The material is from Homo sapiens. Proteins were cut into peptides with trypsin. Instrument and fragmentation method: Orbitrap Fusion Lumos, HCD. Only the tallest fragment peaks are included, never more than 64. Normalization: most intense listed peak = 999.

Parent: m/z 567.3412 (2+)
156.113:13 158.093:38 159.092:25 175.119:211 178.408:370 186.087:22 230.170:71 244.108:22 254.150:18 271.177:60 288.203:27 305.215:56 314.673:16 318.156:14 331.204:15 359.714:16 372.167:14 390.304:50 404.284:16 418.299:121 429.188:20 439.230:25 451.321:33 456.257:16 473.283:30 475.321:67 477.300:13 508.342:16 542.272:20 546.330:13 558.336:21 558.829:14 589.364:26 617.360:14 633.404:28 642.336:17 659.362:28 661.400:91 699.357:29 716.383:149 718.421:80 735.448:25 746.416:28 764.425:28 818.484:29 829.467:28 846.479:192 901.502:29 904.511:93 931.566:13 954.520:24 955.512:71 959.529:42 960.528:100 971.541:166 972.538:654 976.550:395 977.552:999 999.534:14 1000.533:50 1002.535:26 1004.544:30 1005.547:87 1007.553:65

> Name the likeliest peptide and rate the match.
- [TMTpro]-IGWGQIR (very strong)

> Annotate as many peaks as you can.
y1-NH3 = 158.093 | W immonium = 159.092 | y1 = 175.119 | y2-NH3 = 271.177 | y2 = 288.203 | intact tag = 305.215 | WGQ internal = 372.167 | a1 = 390.304 | b1 = 418.299 | GWGQ internal = 429.188 | y4-NH3 = 456.257 | y4 = 473.283 | b2 = 475.321 | parent-H2O++ = 558.336 | parent-NH3++ = 558.829 | a3 = 633.404 | y5-NH3 = 642.336 | y5 = 659.362 | b3 = 661.400 | y6-NH3 = 699.357 | y6 = 716.383 | b4 = 718.421 | a5 = 818.484 | b5 = 846.479

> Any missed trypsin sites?
No missed cleavages.

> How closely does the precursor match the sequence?
The error is +0.1 ppm relative to the theoretical m/z of 567.3412.

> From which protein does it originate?
Eukaryotic translation initiation factor 2 subunit 3B (EIF2S3B, Q2VIR3), residues 454 to 460 (other genes whose proteins hold it: 1).

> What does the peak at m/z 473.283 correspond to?
At m/z 473.283: y4, corresponding to the last 4 residues (GQIR), charge 1+.